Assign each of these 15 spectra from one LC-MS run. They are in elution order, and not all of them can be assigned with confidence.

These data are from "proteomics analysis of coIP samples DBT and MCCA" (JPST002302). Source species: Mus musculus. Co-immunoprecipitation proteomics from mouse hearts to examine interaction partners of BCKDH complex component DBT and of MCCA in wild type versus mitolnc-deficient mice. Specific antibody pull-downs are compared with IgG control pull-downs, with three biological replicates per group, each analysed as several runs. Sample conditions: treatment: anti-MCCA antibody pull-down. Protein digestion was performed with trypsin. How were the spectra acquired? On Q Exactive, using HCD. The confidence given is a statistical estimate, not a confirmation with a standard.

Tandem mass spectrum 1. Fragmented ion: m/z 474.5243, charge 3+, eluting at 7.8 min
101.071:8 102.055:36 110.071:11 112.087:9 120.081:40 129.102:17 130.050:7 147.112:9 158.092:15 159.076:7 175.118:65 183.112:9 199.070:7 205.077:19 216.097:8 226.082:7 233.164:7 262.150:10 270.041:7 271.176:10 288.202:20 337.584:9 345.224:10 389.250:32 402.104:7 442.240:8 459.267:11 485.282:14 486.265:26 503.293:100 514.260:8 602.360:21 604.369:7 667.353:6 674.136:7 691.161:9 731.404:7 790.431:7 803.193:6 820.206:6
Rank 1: QNHEEEVNTLR plus an iron(III) ion in place of three protons (+52.911 Da), site not determined (probable)
Explained peaks: 175.12 is y1 | 288.20 is y2 | 389.25 is y3 | 503.29 is y4 | 602.36 is y5 | 731.40 is y6 | 691.16 is b5 | 820.21 is b6 | 158.09 is y1-NH3 | 271.18 is y2-NH3 | 485.28 is y4-H2O | 486.27 is y4-NH3 | 226.08 is b2-NH3 | 674.14 is b5-NH3 | 101.07 is a1 | 216.10 is int(NT) | 102.06 is immonium E | 110.07 is immonium H | 112.09 is immonium R-NH3

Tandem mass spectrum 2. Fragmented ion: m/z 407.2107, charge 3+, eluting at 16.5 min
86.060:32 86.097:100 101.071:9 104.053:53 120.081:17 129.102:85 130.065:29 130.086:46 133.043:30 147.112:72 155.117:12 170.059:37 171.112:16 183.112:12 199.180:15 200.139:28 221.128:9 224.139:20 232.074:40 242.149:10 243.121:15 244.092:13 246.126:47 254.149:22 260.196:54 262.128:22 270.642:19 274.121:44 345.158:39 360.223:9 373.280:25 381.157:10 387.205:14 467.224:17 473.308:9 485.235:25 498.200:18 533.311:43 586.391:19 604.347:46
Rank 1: [Acetyl]-AKQDMAC[Carbamidomethyl]LLK (likely)
Explained peaks: 147.11 is y1 | 260.20 is y2 | 373.28 is y3 | 533.31 is y4 | 604.35 is y5 | 242.15 is b2 | 485.24 is b4 | 243.12 is b4 2+ | 129.10 is y1-H2O | 130.09 is y1-NH3 | 224.14 is b2-H2O | 467.22 is b4-H2O | 86.06 is a1 | 232.07 is int(AC[Carbamidomethyl]) | 244.09 is int(QD) | 246.13 is int(C[Carbamidomethyl]L-CO) | 274.12 is int(C[Carbamidomethyl]L) | 345.16 is int(AC[Carbamidomethyl]L) | 387.21 is int(C[Carbamidomethyl]LL) | 86.10 is immonium L/I | 101.07 is immonium Q | 104.05 is immonium M | 133.04 is immonium C(cam)

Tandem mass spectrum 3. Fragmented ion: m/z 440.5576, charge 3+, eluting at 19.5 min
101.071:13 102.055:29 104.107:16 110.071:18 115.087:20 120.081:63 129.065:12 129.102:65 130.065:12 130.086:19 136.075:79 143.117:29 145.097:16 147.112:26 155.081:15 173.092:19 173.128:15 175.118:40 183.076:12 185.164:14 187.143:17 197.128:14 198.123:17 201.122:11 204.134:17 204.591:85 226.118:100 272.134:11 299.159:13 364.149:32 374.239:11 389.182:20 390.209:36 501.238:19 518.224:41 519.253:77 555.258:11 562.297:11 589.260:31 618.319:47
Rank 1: [Delta:H(2)C(2)]-AQYEALVETNR (probable)
Explained peaks: 175.12 is y1 | 390.21 is y3 | 519.25 is y4 | 618.32 is y5 | 226.12 is b2 | 389.18 is b3 | 518.22 is b4 | 589.26 is b5 | 272.13 is y2-NH3 | 501.24 is y4-H2O | 198.12 is a2 | 364.15 is int(YEA) | 101.07 is immonium Q | 102.06 is immonium E | 136.08 is immonium Y

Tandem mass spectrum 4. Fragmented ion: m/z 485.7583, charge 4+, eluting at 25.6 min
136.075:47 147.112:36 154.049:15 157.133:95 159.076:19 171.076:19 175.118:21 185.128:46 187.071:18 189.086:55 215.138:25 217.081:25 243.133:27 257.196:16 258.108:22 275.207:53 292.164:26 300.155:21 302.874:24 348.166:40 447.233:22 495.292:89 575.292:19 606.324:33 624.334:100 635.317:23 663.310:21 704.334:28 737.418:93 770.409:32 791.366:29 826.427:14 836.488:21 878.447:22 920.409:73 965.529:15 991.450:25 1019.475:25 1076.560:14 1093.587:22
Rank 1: LASELN[Ammonia-loss]HVQEVLEGYKK (likely)
Explained peaks: 147.11 is y1 | 275.21 is y2 | 495.29 is y4 | 624.33 is y5 | 737.42 is y6 | 836.49 is y7 | 965.53 is y8 | 1093.59 is y9 | 770.41 is y13 2+ | 878.45 is y15 2+ | 185.13 is b2 | 257.20 is y2-H2O | 606.32 is y5-H2O | 1076.56 is y9-NH3 | 157.13 is a2 | 159.08 is int(AS) | 187.07 is int(EG) | 189.09 is int(SE-CO) | 215.14 is int(EL-CO) | 217.08 is int(SE) | 243.13 is int(EL) | 258.11 is int(QE) | 292.16 is int(YK) | 300.16 is int(LEG) | 348.17 is int(LN[Ammonia-loss]H) | 447.23 is int(LN[Ammonia-loss]HV) | 136.08 is immonium Y

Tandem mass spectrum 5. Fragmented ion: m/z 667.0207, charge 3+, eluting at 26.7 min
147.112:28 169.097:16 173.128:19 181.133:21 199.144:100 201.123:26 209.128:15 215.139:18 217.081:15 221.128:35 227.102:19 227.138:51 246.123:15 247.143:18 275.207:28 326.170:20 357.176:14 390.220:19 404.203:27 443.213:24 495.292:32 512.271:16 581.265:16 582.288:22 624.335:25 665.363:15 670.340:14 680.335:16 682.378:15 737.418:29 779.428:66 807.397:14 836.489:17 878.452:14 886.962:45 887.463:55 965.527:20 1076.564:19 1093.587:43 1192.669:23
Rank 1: [Delta:H(2)C(2)]-LSSELNHVQEVLEGYKK (likely)
Explained peaks: 147.11 is y1 | 275.21 is y2 | 495.29 is y4 | 624.34 is y5 | 737.42 is y6 | 836.49 is y7 | 965.53 is y8 | 1093.59 is y9 | 665.36 is y11 2+ | 886.96 is y15 2+ | 227.14 is b2 | 443.21 is b4 | 670.34 is b6 | 807.40 is b7 | 404.20 is b7 2+ | 582.29 is b10 2+ | 1076.56 is y9-NH3 | 878.45 is y15-NH3 2+ | 209.13 is b2-H2O | 199.14 is a2 | 217.08 is int(SE) | 357.18 is int(ELN) | 887.46 is y15 2+ isotope

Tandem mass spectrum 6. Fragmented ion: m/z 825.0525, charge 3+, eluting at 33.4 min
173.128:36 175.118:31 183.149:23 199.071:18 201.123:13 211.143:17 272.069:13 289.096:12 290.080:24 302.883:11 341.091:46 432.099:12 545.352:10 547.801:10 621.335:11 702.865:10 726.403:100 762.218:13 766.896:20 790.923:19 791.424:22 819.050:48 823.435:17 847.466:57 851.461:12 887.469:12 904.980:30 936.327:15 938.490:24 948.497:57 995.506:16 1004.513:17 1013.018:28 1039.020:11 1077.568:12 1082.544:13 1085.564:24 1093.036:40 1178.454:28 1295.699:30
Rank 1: QC[Carbamidomethyl]C[Carbamidomethyl]ESN[Deamidated]LEPLFSGYIETLRR (confident)
Explained peaks: 175.12 is y1 | 545.35 is y4 | 547.80 is y9 2+ | 621.34 is y10 2+ | 726.40 is y12 2+ | 790.92 is y13 2+ | 847.47 is y14 2+ | 904.98 is y15 2+ | 948.50 is y16 2+ | 1013.02 is y17 2+ | 1093.04 is y18 2+ | 289.10 is b2 | 1077.57 is y9-NH3 | 272.07 is b2-NH3 | 432.10 is b3-NH3 | 762.22 is b6-H2O | 819.05 is precursor-H2O 3+ | 183.15 is int(PL-CO) | 211.14 is int(PL) | 290.08 is int(C[Carbamidomethyl]E) | 791.42 is y13 2+ isotope

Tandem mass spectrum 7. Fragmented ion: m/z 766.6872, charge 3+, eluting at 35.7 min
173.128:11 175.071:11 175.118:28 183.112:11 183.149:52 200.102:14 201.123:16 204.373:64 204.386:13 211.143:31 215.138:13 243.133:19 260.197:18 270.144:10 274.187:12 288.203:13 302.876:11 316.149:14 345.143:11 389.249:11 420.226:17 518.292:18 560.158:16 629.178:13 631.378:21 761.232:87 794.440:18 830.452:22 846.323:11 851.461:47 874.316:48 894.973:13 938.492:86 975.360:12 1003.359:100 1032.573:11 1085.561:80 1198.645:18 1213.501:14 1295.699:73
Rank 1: QC[Carbamidomethyl]C[Carbamidomethyl]ES[Dehydrated]NLEPLFSGYIETLR (possible); or QC[Carbamidomethyl]C[Carbamidomethyl]E[Dehydrated]SNLEPLFSGYIETLR (unlikely); or QC[Carbamidomethyl]C[Carbamidomethyl]ESNLE[Dehydrated]PLFSGYIETLR (unlikely)
Same sequence; the site is what is uncertain.
Explained peaks, taking the likeliest candidate: 175.12 is y1 | 288.20 is y2 | 389.25 is y3 | 518.29 is y4 | 631.38 is y5 | 794.44 is y6 | 851.46 is y7 | 938.49 is y8 | 1085.56 is y9 | 1198.65 is y10 | 1295.70 is y11 | 761.23 is b6 | 874.32 is b7 | 1003.36 is b8 | 1213.50 is b10 | 560.16 is b4-H2O | 629.18 is b5-H2O | 846.32 is a7 | 975.36 is a8 | 183.15 is int(PL-CO) | 211.14 is int(PL) | 215.14 is int(TL) | 243.13 is int(LE)

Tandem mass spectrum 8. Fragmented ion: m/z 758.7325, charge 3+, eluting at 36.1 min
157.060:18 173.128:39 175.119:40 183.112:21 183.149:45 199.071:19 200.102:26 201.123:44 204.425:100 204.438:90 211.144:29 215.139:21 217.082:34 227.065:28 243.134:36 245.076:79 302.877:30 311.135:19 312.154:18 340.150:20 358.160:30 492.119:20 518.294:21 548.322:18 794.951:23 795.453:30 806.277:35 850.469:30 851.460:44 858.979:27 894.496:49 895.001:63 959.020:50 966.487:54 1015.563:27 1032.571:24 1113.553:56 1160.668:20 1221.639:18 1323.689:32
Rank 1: [Acetyl]-SDLEAQVESLKEELLC[Carbamidomethyl]LKK (unlikely)
Explained peaks: 548.32 is y4 | 1032.57 is y8 | 1160.67 is y9 | 794.95 is y13 2+ | 858.98 is y14 2+ | 894.50 is y15 2+ | 959.02 is y16 2+ | 1015.56 is y17 2+ | 245.08 is b2 | 358.16 is b3 | 850.47 is y14-NH3 2+ | 227.07 is b2-H2O | 340.15 is b3-H2O | 217.08 is a2 | 795.45 is y13 2+ isotope | 895.00 is y15 2+ isotope

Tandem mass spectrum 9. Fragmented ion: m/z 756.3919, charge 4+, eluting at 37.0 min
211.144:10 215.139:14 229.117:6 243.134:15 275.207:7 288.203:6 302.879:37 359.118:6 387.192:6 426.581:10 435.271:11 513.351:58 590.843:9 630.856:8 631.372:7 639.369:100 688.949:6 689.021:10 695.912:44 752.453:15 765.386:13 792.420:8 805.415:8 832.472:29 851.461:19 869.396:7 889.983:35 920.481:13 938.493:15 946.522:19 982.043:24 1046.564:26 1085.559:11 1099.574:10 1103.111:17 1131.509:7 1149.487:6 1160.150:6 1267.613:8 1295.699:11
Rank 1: DGS[Formyl]ASGTTLLEALDC[Carbamidomethyl]ILPPTRPTDKPLR (unlikely); or [Formyl]-DGSASGTTLLEALDC[Carbamidomethyl]ILPPTRPTDKPLR (unlikely)
Same sequence; the site is what is uncertain.
Explained peaks, taking the likeliest candidate: 288.20 is y2 | 513.35 is y4 | 590.84 is y10 2+ | 639.37 is y11 2+ | 426.58 is y11 3+ | 695.91 is y12 2+ | 752.45 is y13 2+ | 832.47 is y14 2+ | 889.98 is y15 2+ | 946.52 is y16 2+ | 982.04 is y17 2+ | 1046.56 is y18 2+ | 1103.11 is y19 2+ | 359.12 is b4 | 1131.51 is b12 | 630.86 is y11-NH3 2+ | 211.14 is int(LP) | 215.14 is int(TL) | 229.12 is int(LD) | 243.13 is int(LE)

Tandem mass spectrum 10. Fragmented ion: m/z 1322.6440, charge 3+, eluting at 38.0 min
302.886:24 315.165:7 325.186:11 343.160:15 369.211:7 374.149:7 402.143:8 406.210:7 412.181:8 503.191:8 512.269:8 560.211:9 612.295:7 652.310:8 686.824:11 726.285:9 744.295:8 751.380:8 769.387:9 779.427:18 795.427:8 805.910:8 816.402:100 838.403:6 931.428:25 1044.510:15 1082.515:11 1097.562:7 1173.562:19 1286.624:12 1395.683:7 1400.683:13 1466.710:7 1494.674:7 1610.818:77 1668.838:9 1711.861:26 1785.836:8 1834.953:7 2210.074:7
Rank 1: [Formyl]-SGGIC[Carbamidomethyl]GPSPPC[Carbamidomethyl]ITTVSVNESLLTPLNLEIDPNAQC[Carbamidomethyl]VK (unlikely); or S[Formyl]GGIC[Carbamidomethyl]GPSPPC[Carbamidomethyl]ITTVSVNESLLTPLNLEIDPNAQC[Carbamidomethyl]VK (unlikely)
Same sequence; the site is what is uncertain.
Explained peaks, taking the likeliest candidate: 406.21 is y3 | 816.40 is y7 | 931.43 is y8 | 1044.51 is y9 | 1173.56 is y10 | 1400.68 is y12 | 1610.82 is y14 | 805.91 is y14 2+ | 1711.86 is y15 | 343.16 is b4 | 503.19 is b5 | 560.21 is b6 | 744.30 is b8 | 726.29 is b8-H2O | 1494.67 is b15-H2O | 315.17 is a4 | 325.19 is int(PLN) | 402.14 is int(C[Carbamidomethyl]GPS) | 652.31 is int(PSPPC[Carbamidomethyl]I)

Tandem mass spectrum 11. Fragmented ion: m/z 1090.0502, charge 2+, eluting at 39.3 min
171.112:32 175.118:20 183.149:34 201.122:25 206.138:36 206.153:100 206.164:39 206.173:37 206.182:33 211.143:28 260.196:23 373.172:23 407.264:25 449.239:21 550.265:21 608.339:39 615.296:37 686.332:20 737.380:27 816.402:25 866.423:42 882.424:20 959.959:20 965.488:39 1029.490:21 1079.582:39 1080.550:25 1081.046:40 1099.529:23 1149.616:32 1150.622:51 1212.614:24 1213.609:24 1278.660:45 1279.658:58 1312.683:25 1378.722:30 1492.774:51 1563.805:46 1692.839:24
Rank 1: unidentified

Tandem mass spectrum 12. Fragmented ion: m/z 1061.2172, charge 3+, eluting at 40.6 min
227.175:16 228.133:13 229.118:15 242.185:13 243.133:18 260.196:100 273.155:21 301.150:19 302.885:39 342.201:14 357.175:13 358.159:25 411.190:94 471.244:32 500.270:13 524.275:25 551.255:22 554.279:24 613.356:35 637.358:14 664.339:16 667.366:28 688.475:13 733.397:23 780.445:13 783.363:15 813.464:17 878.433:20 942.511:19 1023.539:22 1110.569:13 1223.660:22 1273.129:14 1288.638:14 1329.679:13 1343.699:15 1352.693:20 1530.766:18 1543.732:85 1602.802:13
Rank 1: VLDELTLTKADLEM[Oxidation]QIESLTE[Carbamidomethyl]ELAYLK (unlikely); or VLDELTLTKADLEM[Oxidation]QIESLTEE[Carbamidomethyl]LAYLK (unlikely)
Same sequence; the site is what is uncertain.
Explained peaks, taking the likeliest candidate: 260.20 is y2 | 1023.54 is y8 | 1223.66 is y10 | 1352.69 is y11 | 733.40 is y12 2+ | 242.19 is y2-H2O

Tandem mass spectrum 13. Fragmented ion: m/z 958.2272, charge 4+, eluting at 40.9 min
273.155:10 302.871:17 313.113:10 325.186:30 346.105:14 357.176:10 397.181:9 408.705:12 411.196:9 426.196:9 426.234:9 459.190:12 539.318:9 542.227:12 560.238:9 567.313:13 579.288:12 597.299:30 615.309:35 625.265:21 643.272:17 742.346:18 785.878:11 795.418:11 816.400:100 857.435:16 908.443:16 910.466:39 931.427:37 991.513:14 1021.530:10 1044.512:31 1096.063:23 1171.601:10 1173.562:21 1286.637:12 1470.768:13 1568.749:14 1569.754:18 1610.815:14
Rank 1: SGGVGGLSPSC[Carbamidomethyl]ITTVSVN[Deamidated]ESLLTPLNLEIDPNAQC[Carbamidomethyl]VK with an M+2 precursor (possible); or SGGVGGLSPSC[Carbamidomethyl]ITTVSVNESLLTPLNLEIDPNAQC[Carbamidomethyl]VK with an M+3 precursor (unlikely)
The extra dalton could be deamidation or an isotope peak.
Explained peaks, taking the likeliest candidate: 816.40 is y7 | 408.71 is y7 2+ | 931.43 is y8 | 1044.51 is y9 | 1286.64 is y11 | 1610.82 is y14 | 615.31 is b8 | 1173.56 is b13 | 397.18 is b6-H2O | 597.30 is b8-H2O | 325.19 is int(PLN) | 357.18 is int(NLE) | 411.20 is int(PNAQ) | 426.23 is int(TPLN) | 567.31 is int(PLNLE)

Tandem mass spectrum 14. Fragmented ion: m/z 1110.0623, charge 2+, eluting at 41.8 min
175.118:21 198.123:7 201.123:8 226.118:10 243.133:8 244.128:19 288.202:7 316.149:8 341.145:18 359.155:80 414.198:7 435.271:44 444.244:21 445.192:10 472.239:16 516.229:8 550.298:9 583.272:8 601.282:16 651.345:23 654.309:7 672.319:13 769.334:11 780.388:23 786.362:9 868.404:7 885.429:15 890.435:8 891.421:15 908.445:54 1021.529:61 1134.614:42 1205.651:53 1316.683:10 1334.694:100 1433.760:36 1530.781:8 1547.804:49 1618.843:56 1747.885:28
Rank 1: K[Formyl]SDLEANVEALIQETDFLR (likely); or [Formyl]-KSDLEANVEALIQETDFLR (unlikely)
Same sequence; the site is what is uncertain.
Explained peaks, taking the likeliest candidate: 175.12 is y1 | 288.20 is y2 | 435.27 is y3 | 550.30 is y4 | 651.35 is y5 | 780.39 is y6 | 908.45 is y7 | 1021.53 is y8 | 1134.61 is y9 | 1205.65 is y10 | 1334.69 is y11 | 1433.76 is y12 | 1547.80 is y13 | 1618.84 is y14 | 1747.89 is y15 | 244.13 is b2 | 359.16 is b3 | 472.24 is b4 | 601.28 is b5 | 672.32 is b6 | 786.36 is b7 | 885.43 is b8 | 890.44 is y7-H2O | 891.42 is y7-NH3 | 1316.68 is y11-H2O | 1530.78 is y13-NH3 | 226.12 is b2-H2O | 341.15 is b3-H2O | 583.27 is b5-H2O | 654.31 is b6-H2O | 769.33 is b7-NH3 | 868.40 is b8-NH3 | 444.24 is a4 | 243.13 is int(LE) | 316.15 is int(SDL) | 414.20 is int(EANV) | 445.19 is int(SDLE)

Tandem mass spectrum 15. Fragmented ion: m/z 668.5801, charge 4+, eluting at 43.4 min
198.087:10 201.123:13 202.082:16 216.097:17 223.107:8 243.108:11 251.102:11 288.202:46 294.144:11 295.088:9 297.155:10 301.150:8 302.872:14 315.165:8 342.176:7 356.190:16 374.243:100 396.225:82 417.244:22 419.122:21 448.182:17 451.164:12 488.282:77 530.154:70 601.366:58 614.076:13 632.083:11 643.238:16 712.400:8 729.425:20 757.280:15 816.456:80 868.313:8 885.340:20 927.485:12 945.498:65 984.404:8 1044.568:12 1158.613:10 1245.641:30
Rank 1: YSSQLGQMQC[Carbamidomethyl]LITNVESQLAEIR with an M+3 precursor (probable)
Explained peaks: 288.20 is y2 | 417.24 is y3 | 488.28 is y4 | 601.37 is y5 | 729.43 is y6 | 816.46 is y7 | 945.50 is y8 | 1044.57 is y9 | 1158.61 is y10 | 251.10 is b2 | 712.40 is y6-NH3 | 927.49 is y8-H2O | 448.18 is b4-H2O | 223.11 is a2 | 198.09 is int(SQ-H2O) | 216.10 is int(SQ) | 297.16 is int(TNV-H2O) | 315.17 is int(TNV)